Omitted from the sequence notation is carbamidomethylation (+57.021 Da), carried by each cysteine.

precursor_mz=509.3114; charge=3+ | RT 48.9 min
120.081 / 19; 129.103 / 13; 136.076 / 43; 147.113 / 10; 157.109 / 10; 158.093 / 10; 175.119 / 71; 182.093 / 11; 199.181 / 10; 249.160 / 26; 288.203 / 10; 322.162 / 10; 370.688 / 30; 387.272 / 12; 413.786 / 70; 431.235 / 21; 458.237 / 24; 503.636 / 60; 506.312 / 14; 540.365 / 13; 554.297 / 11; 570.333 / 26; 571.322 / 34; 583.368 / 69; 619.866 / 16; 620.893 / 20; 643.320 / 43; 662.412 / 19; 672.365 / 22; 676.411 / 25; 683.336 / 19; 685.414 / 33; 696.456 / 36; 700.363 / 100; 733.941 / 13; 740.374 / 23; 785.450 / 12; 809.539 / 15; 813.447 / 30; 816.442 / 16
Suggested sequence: REATLELLGRVLR
How sure: high
Lower-ranked matches: none
Modified residues: none | Precursor error: +1.5 ppm | Intensity explained: 69% | Source protein: Tumor necrosis factor receptor superfamily member 1A (TNFRSF1A, P19438) | Location: 414-426
Fragment ions: 175.119 is y1, 288.203 is y2, 387.272 is y3, 413.786 is y7 2+, 620.893 is y11 2+, 685.414 is y12 2+, 458.237 is b4, 571.322 is b5, 700.363 is b6, 813.447 is b7, 570.333 is b10 2+, 619.866 is b11 2+, 676.411 is b12 2+, 157.109 is y1-H2O, 158.093 is y1-NH3, 583.368 is y5-NH3, 696.456 is y6-NH3, 809.539 is y7-NH3, 554.297 is b5-NH3, 683.336 is b6-NH3, 672.365 is a6, 785.450 is a7, 503.636 is parent-NH3 3+

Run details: Origin (species): Homo sapiens. The proteins were cleaved with trypsin. Frag. method: HCD.